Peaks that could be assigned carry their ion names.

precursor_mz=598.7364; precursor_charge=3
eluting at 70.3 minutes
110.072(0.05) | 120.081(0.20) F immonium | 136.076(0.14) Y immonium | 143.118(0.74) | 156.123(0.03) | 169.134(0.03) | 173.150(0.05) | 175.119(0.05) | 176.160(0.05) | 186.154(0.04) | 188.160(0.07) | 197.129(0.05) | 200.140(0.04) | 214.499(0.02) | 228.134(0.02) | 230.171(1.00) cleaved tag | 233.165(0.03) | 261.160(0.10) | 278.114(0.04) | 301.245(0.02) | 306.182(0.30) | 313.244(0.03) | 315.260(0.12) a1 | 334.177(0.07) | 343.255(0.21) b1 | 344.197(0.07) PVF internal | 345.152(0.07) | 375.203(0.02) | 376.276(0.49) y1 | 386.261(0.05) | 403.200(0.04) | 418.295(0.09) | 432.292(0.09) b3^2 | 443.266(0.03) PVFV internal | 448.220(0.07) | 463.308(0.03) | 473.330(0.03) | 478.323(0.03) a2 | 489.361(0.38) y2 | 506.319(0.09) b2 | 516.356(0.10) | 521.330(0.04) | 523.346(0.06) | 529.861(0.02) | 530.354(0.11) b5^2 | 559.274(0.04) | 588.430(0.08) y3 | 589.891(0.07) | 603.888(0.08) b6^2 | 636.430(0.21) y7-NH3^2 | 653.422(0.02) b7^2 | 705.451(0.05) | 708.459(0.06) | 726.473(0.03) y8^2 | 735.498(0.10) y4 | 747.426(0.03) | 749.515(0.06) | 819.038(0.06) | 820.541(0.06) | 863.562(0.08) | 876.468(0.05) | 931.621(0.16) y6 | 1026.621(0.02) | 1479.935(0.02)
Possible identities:
- [TMT6plex]-LYK[TMT6plex]PVFVLK[TMT6plex] 99%
PTMs: a TMT 6/10/11-plex tag on the N-terminus, a TMT 6/10/11-plex tag on K3 and a TMT 6/10/11-plex tag on K9 | Elemental formula: C81[13C]12H151N14[15N]3O17 | Precursor error: +4.8 ppm | Explained intensity: 54% | Backbone bonds with an ion: 7 of 8 | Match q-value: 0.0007 | Protein's organism: Mus musculus | Order taken from the database: P4-V5

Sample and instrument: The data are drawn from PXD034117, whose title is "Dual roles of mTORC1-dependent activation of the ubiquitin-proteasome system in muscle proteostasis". This sample is of Mus musculus origin. The proteins underwent trypsin digestion. Analysis was carried out on Q Exactive HF.